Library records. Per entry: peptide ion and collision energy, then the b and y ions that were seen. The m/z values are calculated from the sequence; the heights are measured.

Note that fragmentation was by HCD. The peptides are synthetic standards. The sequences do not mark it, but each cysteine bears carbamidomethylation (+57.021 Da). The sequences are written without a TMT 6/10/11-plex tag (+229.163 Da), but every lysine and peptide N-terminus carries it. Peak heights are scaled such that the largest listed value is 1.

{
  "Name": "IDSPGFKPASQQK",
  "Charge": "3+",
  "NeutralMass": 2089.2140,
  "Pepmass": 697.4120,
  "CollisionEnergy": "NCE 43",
  "mzs": [343.254, 376.276, 444.261, 458.281, 504.334, 545.313, 602.361, 622.890, 632.393, 642.366, 686.405, 696.424, 699.387, 719.425, 729.922, 773.461, 790.462, 793.951, 816.977, 846.456, 874.491, 887.515],
  "intensities": [0.300, 0.350, 0.020, 1.000, 0.180, 0.300, 0.180, 0.070, 0.100, 0.040, 0.040, 0.030, 0.130, 0.200, 0.020, 0.130, 0.090, 0.020, 0.070, 0.130, 0.020, 0.580],
  "annotation": ["b1", "y1", "y6^2+", "b2", "y2", "b3", "b7^2+", "y7^2+", "y3", "b4", "b9^2+", "y8^2+", "b5", "y4", "b10^2+", "y10^2+", "y5", "b11^2+", "y11^2+", "b6", "y12^2+", "y6"]
}

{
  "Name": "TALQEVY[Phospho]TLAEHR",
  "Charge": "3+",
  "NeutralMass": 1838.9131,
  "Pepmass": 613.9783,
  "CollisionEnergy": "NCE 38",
  "mzs": [175.119, 256.632, 312.178, 313.174, 331.218, 402.255, 441.220, 485.213, 512.258, 515.339, 534.747, 625.342, 643.398, 726.389, 772.440, 871.509, 969.419, 1068.487],
  "intensities": [0.390, 0.040, 0.470, 0.090, 0.090, 0.660, 0.260, 0.100, 0.570, 1.000, 0.040, 0.330, 0.650, 0.460, 0.880, 0.180, 0.570, 0.100],
  "annotation": ["y1", "y4^2+", "y2", "y5^2+", "b1", "b2", "y3", "y7^2+", "y4", "b3", "y8^2+", "y5", "b4", "y6", "b5", "b6", "y7", "y8"]
}

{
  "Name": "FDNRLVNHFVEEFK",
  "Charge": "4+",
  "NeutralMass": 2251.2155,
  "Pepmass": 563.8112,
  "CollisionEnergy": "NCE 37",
  "mzs": [262.176, 376.276, 381.708, 409.226, 458.249, 487.785, 491.272, 492.266, 523.344, 534.286, 544.806, 577.300, 587.660, 613.336, 652.387, 686.870, 736.404, 781.429, 800.925, 865.447, 880.498, 1088.605],
  "intensities": [0.030, 0.280, 0.020, 0.160, 0.070, 0.040, 0.040, 0.280, 0.280, 0.040, 0.520, 0.020, 0.020, 1.000, 0.210, 0.120, 0.040, 0.330, 0.040, 0.020, 0.130, 0.020],
  "annotation": ["y2^2+", "y1", "b4^2+", "b8^3+", "b9^3+", "b6^2+", "b10^3+", "b2", "y2", "b11^3+", "b7^2+", "b12^3+", "y12^3+", "b8^2+", "y3", "b9^2+", "b10^2+", "y4", "b11^2+", "b12^2+", "y5", "b7"]
}

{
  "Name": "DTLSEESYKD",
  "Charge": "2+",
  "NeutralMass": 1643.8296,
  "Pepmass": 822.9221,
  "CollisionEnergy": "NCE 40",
  "mzs": [345.197, 446.245, 491.303, 559.329, 646.361, 654.366, 741.398, 756.403, 775.404, 870.441, 904.446, 991.478, 999.483, 1086.515, 1154.542, 1199.599, 1300.647],
  "intensities": [1.000, 0.730, 0.380, 0.420, 0.360, 0.190, 0.350, 0.060, 0.360, 0.160, 0.370, 0.220, 0.050, 0.150, 0.040, 0.050, 0.080],
  "annotation": ["b1", "b2", "y2", "b3", "b4", "y3", "y4", "b9^2+", "b5", "y5", "b6", "b7", "y6", "y7", "b8", "y8", "y9"]
}

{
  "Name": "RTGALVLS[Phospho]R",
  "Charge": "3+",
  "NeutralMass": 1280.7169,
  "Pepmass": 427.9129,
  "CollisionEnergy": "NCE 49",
  "mzs": [175.119, 193.639, 244.163, 272.674, 308.192, 364.734, 386.271, 414.269, 544.340, 615.378, 728.462, 827.530],
  "intensities": [1.000, 0.450, 0.070, 0.380, 0.910, 0.680, 0.150, 0.150, 0.270, 0.420, 0.260, 0.030],
  "annotation": ["y1", "b1^2+", "b2^2+", "b3^2+", "b4^2+", "b5^2+", "b1", "b6^2+", "b3", "b4", "b5", "b6"]
}

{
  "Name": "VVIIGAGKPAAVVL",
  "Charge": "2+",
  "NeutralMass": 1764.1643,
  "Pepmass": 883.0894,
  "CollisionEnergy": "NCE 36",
  "mzs": [231.170, 329.239, 330.239, 428.307, 541.391, 569.366, 598.910, 647.437, 654.475, 682.955, 711.497, 718.474, 718.974, 768.008, 782.534, 817.542, 839.555, 926.624, 983.645, 1054.682, 1111.704, 1196.813, 1224.788, 1337.872, 1435.940, 1436.940],
  "intensities": [0.060, 0.960, 0.060, 0.970, 0.880, 0.090, 0.690, 0.040, 0.400, 0.440, 0.180, 1.000, 0.390, 0.750, 0.130, 0.330, 0.080, 0.040, 0.100, 0.050, 0.240, 0.070, 0.130, 0.080, 0.010, 0.070],
  "annotation": ["y2", "b1", "y3", "b2", "b3", "y6", "b8^2+", "b9^2+", "b4", "b10^2+", "b5", "b11^2+", "y13^2+", "b12^2+", "b6", "b13^2+", "b7", "y7", "y8", "y9", "y10", "b8", "y11", "y12", "b11", "y13"]
}

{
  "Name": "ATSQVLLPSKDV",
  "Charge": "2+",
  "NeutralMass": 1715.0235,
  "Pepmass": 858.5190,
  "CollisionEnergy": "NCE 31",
  "mzs": [590.371, 617.346, 677.403, 716.414, 742.466, 774.456, 799.980, 829.498, 887.540, 942.582, 1000.624, 1099.692, 1126.667],
  "intensities": [0.050, 0.170, 0.030, 0.290, 0.200, 1.000, 0.660, 0.510, 0.250, 0.550, 0.180, 0.050, 0.010],
  "annotation": ["y3", "b4", "y4", "b5", "b10^2+", "y5", "b11^2+", "b6", "y6", "b7", "y7", "y8", "b9"]
}